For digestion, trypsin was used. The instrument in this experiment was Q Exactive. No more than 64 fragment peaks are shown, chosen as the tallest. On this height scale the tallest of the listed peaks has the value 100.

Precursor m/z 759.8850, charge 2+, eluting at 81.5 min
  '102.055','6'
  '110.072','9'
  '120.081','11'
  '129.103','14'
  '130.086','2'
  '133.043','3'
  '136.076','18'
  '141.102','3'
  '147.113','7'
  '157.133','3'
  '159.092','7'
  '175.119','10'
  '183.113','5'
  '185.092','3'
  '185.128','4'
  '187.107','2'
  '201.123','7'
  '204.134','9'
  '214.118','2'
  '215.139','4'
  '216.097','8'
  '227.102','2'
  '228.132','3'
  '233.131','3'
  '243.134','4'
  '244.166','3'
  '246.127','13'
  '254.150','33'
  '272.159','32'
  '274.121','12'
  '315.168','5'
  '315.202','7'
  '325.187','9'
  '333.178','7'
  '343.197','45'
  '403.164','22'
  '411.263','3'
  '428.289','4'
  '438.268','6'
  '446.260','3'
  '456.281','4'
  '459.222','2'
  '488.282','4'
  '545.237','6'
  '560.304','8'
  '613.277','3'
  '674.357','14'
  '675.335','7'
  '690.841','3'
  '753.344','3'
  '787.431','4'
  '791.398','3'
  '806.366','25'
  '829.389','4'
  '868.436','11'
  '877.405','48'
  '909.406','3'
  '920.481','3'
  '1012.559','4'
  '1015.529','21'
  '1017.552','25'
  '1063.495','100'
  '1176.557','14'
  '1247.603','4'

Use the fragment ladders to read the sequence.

In neutral form, the 2+ precursor at m/z 759.8850 has a mass of 1517.755 Da.

The y ions, taken from the C-terminus, build up from water plus a proton (19.018):
y1 147.113: +128.095 = K
y2 204.134: +57.021 = G
y3 333.178: +129.044 = E
y4 446.260: +113.082 = L/I
y5 560.304: +114.044 = N
y6 675.335: +115.031 = D
y7 806.366: +131.031 = M
y8 877.405: +71.039 = A
y9 1063.495: +186.090 = W
y11 1247.603: +184.108 = a gap that could be A + L/I
From the last y ion to the whole peptide (MH+): 271.16 = a stretch that the mass alone does not identify

Reading from the N-terminal end, the b series starts at a proton (1.007):
b ion 272.159: +271.152 = a stretch that the mass alone does not identify
b ion 343.197: +71.038 = A
b ion 456.281: +113.084 = L/I

Reading, N- to C-terminus: <gap 271.152>ALWAMDNLEGK (unresolved stretches are given as masses). Leu and Ile weigh the same, so both are written L.

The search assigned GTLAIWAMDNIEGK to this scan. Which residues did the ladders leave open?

GTL accounts for the 271.152 gap (calc. 271.153).
Whole peptide: calculated 1517.755 Da, measured 1517.755.

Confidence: 99%
What each peak is: {"imm. E": 102.055, "y1-H2O": 129.103, "y1-NH3": 130.086, "y1": 147.113, "internal LA-CO": 157.133, "imm. W": 159.092, "internal LA": 185.128, "y2-NH3": 187.107, "y2": 204.134, "internal TL": 215.139, "internal NI": 228.132, "internal IE": 243.134, "a3": 244.166, "b3-H2O": 254.150, "b3": 272.159, "y3-H2O": 315.168, "a4": 315.202, "b4-H2O": 325.187, "y3": 333.178, "b4": 343.197, "a5": 428.289, "b5-H2O": 438.268, "y4": 446.260, "b5": 456.281, "y5": 560.304, "y6": 675.335, "y7": 806.366, "y8": 877.405, "y9": 1063.495, "y10": 1176.557, "y11": 1247.603}